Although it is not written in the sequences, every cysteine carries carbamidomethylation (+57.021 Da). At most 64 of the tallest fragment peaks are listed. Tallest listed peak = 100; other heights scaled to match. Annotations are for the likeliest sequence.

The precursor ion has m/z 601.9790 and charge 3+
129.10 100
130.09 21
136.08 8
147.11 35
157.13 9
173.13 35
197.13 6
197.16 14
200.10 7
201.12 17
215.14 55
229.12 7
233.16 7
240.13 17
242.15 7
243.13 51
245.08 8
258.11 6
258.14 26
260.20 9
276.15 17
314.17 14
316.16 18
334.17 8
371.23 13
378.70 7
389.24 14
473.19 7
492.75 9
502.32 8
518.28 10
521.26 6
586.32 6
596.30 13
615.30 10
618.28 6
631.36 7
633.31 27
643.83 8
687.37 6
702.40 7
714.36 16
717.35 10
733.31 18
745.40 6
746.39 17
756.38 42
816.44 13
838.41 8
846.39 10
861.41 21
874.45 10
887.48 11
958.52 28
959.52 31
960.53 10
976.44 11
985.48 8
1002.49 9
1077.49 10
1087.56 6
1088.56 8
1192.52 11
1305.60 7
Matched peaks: 129.10 -> y(1)-H2O | 130.09 -> y(1)-NH3 | 147.11 -> y(1) | 258.14 -> y(2)-H2O | 276.15 -> y(2) | 371.23 -> b(3) | 389.24 -> y(3) | 473.19 -> internal DLDE | 518.28 -> y(4) | 521.26 -> b(9)-NH3^2+ | 586.32 -> b(10)^2+ | 596.30 -> precursor-NH3^3+ | 615.30 -> y(5)-H2O | 633.31 -> y(5) | 643.83 -> b(11)^2+ | 717.35 -> y(12)^2+ | 746.39 -> y(6) | 838.41 -> y(14)^2+ | 861.41 -> y(7) | 976.44 -> y(8) | 1077.49 -> y(9) | 1192.52 -> y(10) | 1305.60 -> y(11)
Top candidate: KIEKLDTDDLDEIEK (near certain)
Chemical formula: C77H130N18O31; Theoretical neutral mass: 1802.9149 Da; Precursor mass error: +0.1 ppm; Explained intensity: 41%; Cleavages seen: 13 of 14; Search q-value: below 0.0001; Protein: RNA helicase (DDX19B, A0A671WUS6)
Likely also present: LEAANAELELK, charge 2, m/z 600.83; its peaks: 243.13 -> b(2) | 260.20 -> y(2) | 314.17 -> b(3) | 502.32 -> y(4) | 631.36 -> y(5) | 702.40 -> y(6) | 816.44 -> y(7) | 887.48 -> y(8) | 958.52 -> y(9) | 1087.56 -> y(10)

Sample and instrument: Sample organism: Sparus aurata. Sample conditions: material: skin mucus; treatment: hypoxia. Protein digestion was performed with trypsin. For these measurements the instrument was Q Exactive.